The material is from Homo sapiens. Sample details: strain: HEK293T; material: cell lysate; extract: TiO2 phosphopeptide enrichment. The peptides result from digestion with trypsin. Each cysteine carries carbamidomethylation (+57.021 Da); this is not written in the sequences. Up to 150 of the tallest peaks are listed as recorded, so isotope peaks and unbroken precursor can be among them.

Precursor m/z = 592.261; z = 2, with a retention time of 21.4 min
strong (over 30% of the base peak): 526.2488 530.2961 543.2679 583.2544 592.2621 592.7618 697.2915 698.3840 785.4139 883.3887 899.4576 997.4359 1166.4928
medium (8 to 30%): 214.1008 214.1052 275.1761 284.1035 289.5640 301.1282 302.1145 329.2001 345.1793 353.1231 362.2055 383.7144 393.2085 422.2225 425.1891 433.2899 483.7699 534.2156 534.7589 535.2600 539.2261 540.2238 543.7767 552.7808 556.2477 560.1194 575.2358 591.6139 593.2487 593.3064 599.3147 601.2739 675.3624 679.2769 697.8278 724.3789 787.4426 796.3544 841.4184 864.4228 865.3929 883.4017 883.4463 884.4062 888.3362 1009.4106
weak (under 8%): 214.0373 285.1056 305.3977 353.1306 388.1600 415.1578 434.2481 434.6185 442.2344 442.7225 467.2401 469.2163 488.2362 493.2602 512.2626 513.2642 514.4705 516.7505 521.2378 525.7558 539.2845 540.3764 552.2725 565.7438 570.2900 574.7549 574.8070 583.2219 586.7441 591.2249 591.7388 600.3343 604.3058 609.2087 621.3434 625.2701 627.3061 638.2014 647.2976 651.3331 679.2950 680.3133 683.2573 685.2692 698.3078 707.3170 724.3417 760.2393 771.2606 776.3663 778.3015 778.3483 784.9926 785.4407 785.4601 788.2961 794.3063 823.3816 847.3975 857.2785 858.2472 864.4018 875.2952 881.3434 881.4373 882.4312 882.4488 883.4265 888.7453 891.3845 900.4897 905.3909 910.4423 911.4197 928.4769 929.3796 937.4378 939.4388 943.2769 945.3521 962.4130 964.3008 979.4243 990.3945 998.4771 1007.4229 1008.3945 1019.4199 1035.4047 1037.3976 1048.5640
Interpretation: WNSVS[Phospho]PASAGK, probability 99%
Calculated mass: 1182.5071 Da
Share of listed intensity explained: 45%
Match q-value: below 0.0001
From protein: Protein LYRIC (MTDH, Q86UE4)
Position in protein: 304-314
Observed mass: 1182.507 Da
Order taken from the database: P6-A7, A9-G10
Assignments: 275.1761 y3; 362.2055 y4; 530.2961 y6; 697.2915 y7; 796.3544 y8; 883.3887 y9; 997.4359 y10; 301.1282 b2; 388.1600 b3; 1037.3976 b10; 345.1793 y4-NH3; 513.2642 y6-NH3; 599.3147 y7-H3PO4; 679.2769 y7-H2O; 698.3840 y8-H3PO4; 778.3483 y8-H2O; 785.4139 y9-H3PO4; 865.3929 y9-H2O; 393.2085 y9-H3PO4++; 899.4576 y10-H3PO4; 979.4243 y10-H2O; 284.1035 b2-NH3; 469.2163 b4-H2O; 556.2477 b5-H3PO4; 724.3417 b7-H3PO4; 939.4388 b10-H3PO4; 1009.4106 a10; 543.2679 precursor-H3PO4++; 583.2544 precursor-H2O++; 592.2621 precursor++; 592.7618 precursor++ M+1